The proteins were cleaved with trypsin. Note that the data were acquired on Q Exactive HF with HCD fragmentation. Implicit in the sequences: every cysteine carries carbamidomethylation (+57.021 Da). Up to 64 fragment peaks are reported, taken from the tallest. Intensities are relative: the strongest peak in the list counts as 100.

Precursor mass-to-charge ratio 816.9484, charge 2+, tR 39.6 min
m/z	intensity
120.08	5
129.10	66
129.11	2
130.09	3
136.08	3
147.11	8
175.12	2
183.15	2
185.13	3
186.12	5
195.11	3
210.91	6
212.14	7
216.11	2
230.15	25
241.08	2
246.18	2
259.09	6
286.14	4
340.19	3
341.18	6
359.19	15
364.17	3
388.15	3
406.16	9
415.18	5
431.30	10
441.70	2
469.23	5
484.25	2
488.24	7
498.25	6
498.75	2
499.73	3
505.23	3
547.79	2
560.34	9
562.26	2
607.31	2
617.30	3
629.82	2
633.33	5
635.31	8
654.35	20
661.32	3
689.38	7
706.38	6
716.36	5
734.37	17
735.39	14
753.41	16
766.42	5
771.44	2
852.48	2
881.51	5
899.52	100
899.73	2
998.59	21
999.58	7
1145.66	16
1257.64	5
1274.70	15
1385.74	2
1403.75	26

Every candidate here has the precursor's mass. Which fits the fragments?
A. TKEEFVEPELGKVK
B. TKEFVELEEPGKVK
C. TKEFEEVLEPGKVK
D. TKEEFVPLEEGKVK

It's D: TKEEFVPLEEGKVK.

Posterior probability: 99%
Explained peaks: 120.08: immonium F; 129.10: y1-H2O; 130.09: y1-NH3; 147.11: y1; 186.12: int(GK); 212.14: b2-H2O; 230.15: b2; 241.08: int(EE-H2O); 246.18: y2; 259.09: int(EE); 340.19: int(PLE); 341.18: b3-H2O; 359.19: b3; 388.15: int(EEF-H2O); 406.16: int(EEF); 431.30: y4; 469.23: int(PLEE); 488.24: b4; 505.23: int(EEFV); 560.34: y5; 607.31: a5; 617.30: b5-H2O; 635.31: b5; 654.35: int(PLEEGK); 689.38: y6; 706.38: a6; 716.36: b6-H2O; 734.37: b6; 766.42: y13++; 881.51: y8-H2O; 899.52: y8; 998.59: y9; 1145.66: y10; 1274.70: y11; 1385.74: y12-H2O; 1403.75: y12